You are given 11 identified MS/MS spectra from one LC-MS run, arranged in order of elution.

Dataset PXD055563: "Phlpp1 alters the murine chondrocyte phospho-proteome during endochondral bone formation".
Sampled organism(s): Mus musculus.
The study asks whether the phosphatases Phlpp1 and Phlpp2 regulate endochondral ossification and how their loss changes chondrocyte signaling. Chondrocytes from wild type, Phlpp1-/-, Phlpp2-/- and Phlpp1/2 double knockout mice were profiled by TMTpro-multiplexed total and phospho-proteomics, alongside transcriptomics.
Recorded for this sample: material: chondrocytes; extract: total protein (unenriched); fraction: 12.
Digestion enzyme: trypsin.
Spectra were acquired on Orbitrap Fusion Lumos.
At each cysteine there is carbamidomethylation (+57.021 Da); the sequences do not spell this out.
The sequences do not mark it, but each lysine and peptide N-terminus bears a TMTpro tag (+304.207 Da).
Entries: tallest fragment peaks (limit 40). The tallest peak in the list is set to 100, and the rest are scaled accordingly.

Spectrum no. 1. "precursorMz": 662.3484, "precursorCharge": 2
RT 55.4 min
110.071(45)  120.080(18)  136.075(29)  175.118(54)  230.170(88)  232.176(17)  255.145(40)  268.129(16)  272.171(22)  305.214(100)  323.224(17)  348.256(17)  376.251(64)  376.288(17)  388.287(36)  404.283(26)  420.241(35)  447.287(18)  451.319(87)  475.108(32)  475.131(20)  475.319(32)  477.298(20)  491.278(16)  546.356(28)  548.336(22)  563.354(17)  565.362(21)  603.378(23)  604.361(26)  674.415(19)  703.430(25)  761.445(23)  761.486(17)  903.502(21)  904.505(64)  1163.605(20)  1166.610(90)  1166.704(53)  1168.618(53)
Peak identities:
* 376.251 = b1 +A
* 447.287 = b2 +A
* 546.356 = b3 +V
* 603.378 = b4 +G
* 674.415 = b5 +A
* 761.445 = b6 +S
* 348.256 = a1
* 305.214 = intact tag
Peptide: AAVGASMQPST (prob. 0.90)

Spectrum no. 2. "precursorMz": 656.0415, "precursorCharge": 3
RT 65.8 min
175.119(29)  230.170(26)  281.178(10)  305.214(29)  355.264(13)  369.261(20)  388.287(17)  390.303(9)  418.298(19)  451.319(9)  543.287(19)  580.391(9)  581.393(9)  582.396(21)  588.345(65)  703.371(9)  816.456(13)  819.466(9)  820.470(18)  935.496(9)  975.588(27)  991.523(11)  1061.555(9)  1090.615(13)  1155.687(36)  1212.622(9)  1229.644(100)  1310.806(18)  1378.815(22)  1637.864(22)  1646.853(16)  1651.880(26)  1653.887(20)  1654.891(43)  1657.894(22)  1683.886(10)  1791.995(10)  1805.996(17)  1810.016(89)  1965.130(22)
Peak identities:
* 175.119 = y1 +R
* 543.287 = y5
* 975.588 = y6 +K
* 1090.615 = y7 +D
* 418.298 = b1 +L
* 991.523 = b6
* 1791.995 = b11
* 390.303 = a1
* 305.214 = intact tag
Peptide: LTLEDDKPAAER (prob. 0.90)
Probable co-eluting peptide: KPASGTLDVSLNR [z=3] - y5 588.345, y6 703.371, y7 816.456, y10 1061.555, y12 1229.644, b8 1378.815

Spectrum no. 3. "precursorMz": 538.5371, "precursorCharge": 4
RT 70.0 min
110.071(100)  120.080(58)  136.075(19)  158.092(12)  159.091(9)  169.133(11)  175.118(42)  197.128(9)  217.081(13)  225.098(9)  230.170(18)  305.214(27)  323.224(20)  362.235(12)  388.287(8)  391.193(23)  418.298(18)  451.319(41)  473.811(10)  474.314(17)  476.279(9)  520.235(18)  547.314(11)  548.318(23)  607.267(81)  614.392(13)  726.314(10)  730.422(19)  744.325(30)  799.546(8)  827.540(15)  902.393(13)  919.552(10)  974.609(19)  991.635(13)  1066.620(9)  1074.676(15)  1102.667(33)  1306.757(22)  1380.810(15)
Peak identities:
* 175.118 = y1 +R
* 391.193 = y3 +SE
* 520.235 = y4 +E
* 607.267 = y5 +S
* 744.325 = y6 +H
* 902.393 = y8 +GT
* 362.235 = b1 +G
* 827.540 = b5
* 974.609 = b6 +F
* 1102.667 = b7 +Q
* 1306.757 = b9 +FG
* 158.092 = y1-NH3
* 726.314 = y6-H2O
* 614.392 = b3-NH3
* 799.546 = a5
* 1074.676 = a7
* 169.133 = int(PV-CO)
* 197.128 = int(PV)
* 217.081 = int(SE)
* 225.098 = int(HS)
* 110.071 = Imm-H
* 120.080 = Imm-F
* 305.214 = intact tag
Peptide: GLRPVFQFGTHSESER (prob. 0.99)

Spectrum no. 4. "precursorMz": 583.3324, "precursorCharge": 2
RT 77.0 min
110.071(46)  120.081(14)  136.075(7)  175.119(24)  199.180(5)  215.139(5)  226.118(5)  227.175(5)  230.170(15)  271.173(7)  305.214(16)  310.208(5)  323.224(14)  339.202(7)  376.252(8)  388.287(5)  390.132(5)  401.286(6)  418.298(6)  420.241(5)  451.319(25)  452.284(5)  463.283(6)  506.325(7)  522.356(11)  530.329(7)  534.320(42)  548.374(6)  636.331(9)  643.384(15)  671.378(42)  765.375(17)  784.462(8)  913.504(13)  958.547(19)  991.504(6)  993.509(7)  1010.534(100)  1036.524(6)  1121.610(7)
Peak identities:
* 175.119 = y1 +R
* 401.286 = y3 +IL
* 530.329 = y4 +E
* 376.252 = b1 +A
* 636.331 = b3 +ME
* 765.375 = b4 +E
* 271.173 = y2-NH3
* 305.214 = intact tag
Peptide: AMEEILR (prob. 0.85); else AMEELLR (prob. 0.05)
Mass alone cannot separate the I and L versions.

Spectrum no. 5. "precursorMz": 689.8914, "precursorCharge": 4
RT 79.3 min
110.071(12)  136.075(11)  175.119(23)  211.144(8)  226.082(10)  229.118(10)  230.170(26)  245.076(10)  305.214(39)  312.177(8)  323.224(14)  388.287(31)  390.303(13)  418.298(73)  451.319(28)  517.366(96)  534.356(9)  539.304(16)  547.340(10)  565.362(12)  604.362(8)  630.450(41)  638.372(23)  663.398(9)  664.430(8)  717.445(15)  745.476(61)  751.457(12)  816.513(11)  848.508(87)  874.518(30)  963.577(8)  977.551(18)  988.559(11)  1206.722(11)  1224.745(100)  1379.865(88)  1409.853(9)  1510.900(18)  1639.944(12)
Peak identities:
* 175.119 = y1 +R
* 312.177 = y2 +H
* 539.304 = y4 +QV
* 638.372 = y5 +V
* 751.457 = y6 +L
* 848.508 = y7 +P
* 977.551 = y8 +E
* 1409.853 = y9 +K
* 1510.900 = y10 +T
* 1639.944 = y11 +E
* 418.298 = b1 +L
* 517.366 = b2 +V
* 630.450 = b3 +L
* 745.476 = b4 +D
* 874.518 = b5 +E
* 988.559 = b6 +N
* 390.303 = a1
* 211.144 = int(PL)
* 229.118 = int(LD)
* 245.076 = int(DE)
* 534.356 = int(TK)
* 663.398 = int(ETK)
* 110.071 = Imm-H
* 305.214 = intact tag
Peptide: LVLDENEETKEPLVQVHR (prob. 0.99)

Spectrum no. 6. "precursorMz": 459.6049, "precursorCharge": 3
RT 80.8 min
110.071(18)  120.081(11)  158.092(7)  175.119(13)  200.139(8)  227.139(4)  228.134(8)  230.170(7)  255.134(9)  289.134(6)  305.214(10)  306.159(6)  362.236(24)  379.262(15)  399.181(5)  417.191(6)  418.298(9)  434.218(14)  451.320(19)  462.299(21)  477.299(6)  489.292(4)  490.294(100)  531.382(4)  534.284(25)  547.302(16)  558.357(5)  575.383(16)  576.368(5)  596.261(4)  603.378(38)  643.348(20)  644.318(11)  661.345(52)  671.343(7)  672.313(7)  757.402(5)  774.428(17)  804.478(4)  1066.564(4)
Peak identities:
* 175.119 = y1 +R
* 306.159 = y2 +M
* 434.218 = y3 +Q
* 547.302 = y4 +I
* 661.345 = y5 +N
* 774.428 = y6 +L
* 362.236 = b1 +G
* 490.294 = b2 +Q
* 603.378 = b3 +I
* 158.092 = y1-NH3
* 289.134 = y2-NH3
* 417.191 = y3-NH3
* 644.318 = y5-NH3
* 757.402 = y6-NH3
* 462.299 = a2
* 575.383 = a3
* 200.139 = int(LN-CO)
* 228.134 = int(LN)
* 305.214 = intact tag
Peptide: GQILNIQMR (prob. 0.99)

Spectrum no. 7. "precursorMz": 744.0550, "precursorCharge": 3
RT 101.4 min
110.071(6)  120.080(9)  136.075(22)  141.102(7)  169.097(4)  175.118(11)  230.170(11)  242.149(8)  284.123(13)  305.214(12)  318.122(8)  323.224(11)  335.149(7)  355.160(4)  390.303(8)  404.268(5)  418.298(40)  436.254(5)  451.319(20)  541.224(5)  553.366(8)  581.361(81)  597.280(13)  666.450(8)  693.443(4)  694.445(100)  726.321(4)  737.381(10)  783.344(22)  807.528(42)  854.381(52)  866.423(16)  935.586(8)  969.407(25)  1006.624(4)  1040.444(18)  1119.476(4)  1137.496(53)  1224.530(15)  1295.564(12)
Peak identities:
* 175.118 = y1 +R
* 335.149 = y2 +C
* 597.280 = y4 +YV
* 726.321 = y5 +E
* 783.344 = y6 +G
* 854.381 = y7 +A
* 969.407 = y8 +D
* 1040.444 = y9 +A
* 1137.496 = y10 +P
* 1224.530 = y11 +S
* 1295.564 = y12 +A
* 418.298 = b1 +L
* 581.361 = b2 +Y
* 694.445 = b3 +I
* 807.528 = b4 +L
* 935.586 = b5 +Q
* 1006.624 = b6 +A
* 318.122 = y2-NH3
* 1119.476 = y10-H2O
* 390.303 = a1
* 553.366 = a2
* 666.450 = a3
* 141.102 = int(PA-CO)
* 169.097 = int(PA)
* 242.149 = int(LQ)
* 284.123 = int(PAD)
* 355.160 = int(PADA)
* 541.224 = int(PADAGE)
* 136.075 = Imm-Y
* 305.214 = intact tag
Peptide: LYILQASPADAGEYVCR (prob. 0.99)

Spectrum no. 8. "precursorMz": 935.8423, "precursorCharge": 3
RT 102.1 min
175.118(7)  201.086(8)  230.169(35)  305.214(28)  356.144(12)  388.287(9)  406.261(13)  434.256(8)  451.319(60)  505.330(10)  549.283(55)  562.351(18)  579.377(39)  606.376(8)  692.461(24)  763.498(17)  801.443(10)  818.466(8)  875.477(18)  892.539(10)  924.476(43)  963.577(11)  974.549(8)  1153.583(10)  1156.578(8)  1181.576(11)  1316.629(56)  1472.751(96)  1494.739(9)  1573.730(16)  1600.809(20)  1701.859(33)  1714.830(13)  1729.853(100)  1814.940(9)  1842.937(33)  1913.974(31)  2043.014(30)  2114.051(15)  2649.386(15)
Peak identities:
* 451.319 = y1 +K
* 579.377 = y2 +Q
* 692.461 = y3 +I
* 763.498 = y4 +A
* 892.539 = y5 +E
* 963.577 = y6 +A
* 434.256 = b1 +E
* 549.283 = b2 +D
* 818.466 = b4 +IR
* 1472.751 = b10
* 1600.809 = b11 +Q
* 1729.853 = b12 +E
* 1842.937 = b13 +L
* 1913.974 = b14 +A
* 2043.014 = b15 +E
* 2114.051 = b16 +A
* 562.351 = y2-NH3
* 801.443 = b4-NH3
* 1156.578 = b7-NH3
* 406.261 = a1
* 1701.859 = a12
* 1814.940 = a13
* 201.086 = int(AE)
* 356.144 = int(PEE)
* 305.214 = intact tag
Peptide: EDIRPEEIADQELAEAIQK (prob. 0.99)

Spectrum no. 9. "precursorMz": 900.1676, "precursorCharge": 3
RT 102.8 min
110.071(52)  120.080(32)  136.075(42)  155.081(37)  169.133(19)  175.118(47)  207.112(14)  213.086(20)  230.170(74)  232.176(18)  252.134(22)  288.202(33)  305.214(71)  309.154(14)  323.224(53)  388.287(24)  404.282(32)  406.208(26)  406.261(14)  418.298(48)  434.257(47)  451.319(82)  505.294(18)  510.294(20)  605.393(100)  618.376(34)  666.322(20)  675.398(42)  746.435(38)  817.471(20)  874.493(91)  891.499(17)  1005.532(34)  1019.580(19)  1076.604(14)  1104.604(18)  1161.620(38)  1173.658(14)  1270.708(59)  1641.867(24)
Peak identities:
* 451.319 = y1 +K
* 605.393 = y3 +PG
* 1019.580 = y7
* 510.294 = y7(2+)
* 1076.604 = y8 +G
* 1173.658 = y9 +P
* 1270.708 = y10 +P
* 434.257 = b1 +E
* 505.294 = b2 +A
* 618.376 = b3 +L
* 675.398 = b4 +G
* 746.435 = b5 +A
* 817.471 = b6 +A
* 874.493 = b7 +G
* 1005.532 = b8 +M
* 1104.604 = b9 +V
* 1161.620 = b10 +G
* 406.261 = a1
* 155.081 = int(PG)
* 252.134 = int(PGP)
* 309.154 = int(GPPG)
* 406.208 = int(PGPPG)
* 136.075 = Imm-Y
* 305.214 = intact tag
Peptide: EALGAAGMVGLPGPPGPPGYPGK (prob. 0.99)

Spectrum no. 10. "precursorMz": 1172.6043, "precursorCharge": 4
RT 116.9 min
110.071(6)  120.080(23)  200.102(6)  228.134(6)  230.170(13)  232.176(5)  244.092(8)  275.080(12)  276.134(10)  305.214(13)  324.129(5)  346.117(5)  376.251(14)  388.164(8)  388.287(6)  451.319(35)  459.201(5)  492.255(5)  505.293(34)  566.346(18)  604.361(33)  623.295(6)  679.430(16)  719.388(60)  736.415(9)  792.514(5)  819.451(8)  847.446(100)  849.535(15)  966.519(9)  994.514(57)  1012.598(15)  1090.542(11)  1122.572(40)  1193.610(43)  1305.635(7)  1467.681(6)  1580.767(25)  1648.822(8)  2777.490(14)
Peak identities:
* 451.319 = y1 +K
* 566.346 = y2 +D
* 679.430 = y3 +L
* 792.514 = y4 +L
* 849.535 = y5 +G
* 1012.598 = y6 +Y
* 819.451 = y19(3+)
* 2777.490 = y22 +PSH
* 376.251 = b1 +A
* 505.293 = b2 +E
* 604.361 = b3 +V
* 719.388 = b4 +D
* 847.446 = b5 +Q
* 994.514 = b6 +F
* 1122.572 = b7 +Q
* 1193.610 = b8 +A
* 1467.681 = b10 +CN
* 1580.767 = b11 +L
* 966.519 = a6
* 200.102 = int(QA)
* 228.134 = int(NL)
* 244.092 = int(DQ)
* 275.080 = int(CN)
* 276.134 = int(QF)
* 346.117 = int(ACN)
* 388.164 = int(CNL)
* 459.201 = int(ACNL)
* 492.255 = int(PSHAV)
* 623.295 = int(PSHAVM)
* 110.071 = Imm-H
* 120.080 = Imm-F
* 305.214 = intact tag
Peptide: AEVDQFQACNLAQMPSHAVMVRPDTNIFTVYGLLDK (prob. 0.99)

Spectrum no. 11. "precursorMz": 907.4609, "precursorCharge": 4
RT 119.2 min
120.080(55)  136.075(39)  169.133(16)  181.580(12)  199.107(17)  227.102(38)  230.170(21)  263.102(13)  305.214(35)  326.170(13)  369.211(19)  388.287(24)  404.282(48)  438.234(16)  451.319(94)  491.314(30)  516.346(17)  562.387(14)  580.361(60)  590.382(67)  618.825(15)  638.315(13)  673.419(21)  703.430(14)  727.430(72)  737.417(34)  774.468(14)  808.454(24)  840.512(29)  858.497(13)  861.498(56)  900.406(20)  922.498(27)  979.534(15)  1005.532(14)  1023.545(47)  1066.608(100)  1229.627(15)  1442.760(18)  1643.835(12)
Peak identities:
* 451.319 = y1 +K
* 580.361 = y2 +E
* 727.430 = y3 +F
* 840.512 = y4 +L
* 1066.608 = y6 +PE
* 404.282 = b1 +V
* 491.314 = b2 +S
* 590.382 = b3 +V
* 737.417 = b4 +M(ox)
* 808.454 = b5 +A
* 922.498 = b6 +N
* 1023.545 = b7 +T
* 673.419 = b4-CH4SO
* 858.497 = b6-CH4SO
* 1005.532 = b7-H2O
* 1442.760 = b12-H2O
* 1643.835 = b14-NH3
* 562.387 = a3
* 199.107 = int(TP)
* 227.102 = int(PE)
* 263.102 = int(FD)
* 326.170 = int(PVE)
* 438.234 = int(PSGPV)
* 120.080 = Imm-F
* 136.075 = Imm-Y
* 305.214 = intact tag
Peptide: VSVM(ox)ANTPSGPVEAFDFAEYQPELFEK (prob. 0.90)